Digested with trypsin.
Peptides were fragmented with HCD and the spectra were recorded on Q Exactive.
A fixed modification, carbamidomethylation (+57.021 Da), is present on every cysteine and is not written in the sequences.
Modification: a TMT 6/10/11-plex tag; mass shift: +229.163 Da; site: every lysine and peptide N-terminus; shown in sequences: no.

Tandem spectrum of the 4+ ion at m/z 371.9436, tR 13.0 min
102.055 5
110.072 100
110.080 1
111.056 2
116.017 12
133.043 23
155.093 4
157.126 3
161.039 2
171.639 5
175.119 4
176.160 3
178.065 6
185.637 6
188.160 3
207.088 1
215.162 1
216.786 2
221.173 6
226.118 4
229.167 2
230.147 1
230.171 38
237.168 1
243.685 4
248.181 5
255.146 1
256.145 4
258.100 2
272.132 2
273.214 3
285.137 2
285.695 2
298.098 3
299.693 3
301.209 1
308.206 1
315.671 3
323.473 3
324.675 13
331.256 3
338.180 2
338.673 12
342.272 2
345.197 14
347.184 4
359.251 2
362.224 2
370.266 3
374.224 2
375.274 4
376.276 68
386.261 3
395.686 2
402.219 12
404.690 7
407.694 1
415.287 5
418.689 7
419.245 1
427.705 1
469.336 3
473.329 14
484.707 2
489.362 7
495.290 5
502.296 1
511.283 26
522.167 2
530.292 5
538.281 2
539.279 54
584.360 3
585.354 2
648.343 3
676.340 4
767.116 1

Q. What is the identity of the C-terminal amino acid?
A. Lysine (K).

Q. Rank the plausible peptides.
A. DGHHCCLK
Estimated probability: 99%

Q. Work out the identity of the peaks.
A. 110.07 -> imm(H), 133.04 -> imm(C(cam)), 226.12 -> b4 3+, 230.17 -> tag ion, 298.10 -> int. HC, 338.67 -> b4 2+, 345.20 -> b1, 359.25 -> y1-NH3, 374.22 -> a2, 376.28 -> y1, 402.22 -> b2, 418.69 -> b5 2+, 489.36 -> y2, 511.28 -> a3, 539.28 -> b3, 648.34 -> a4, 676.34 -> b4

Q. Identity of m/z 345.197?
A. At m/z 345.197 the ion is b1, which denotes the first residue (D), charge 1+.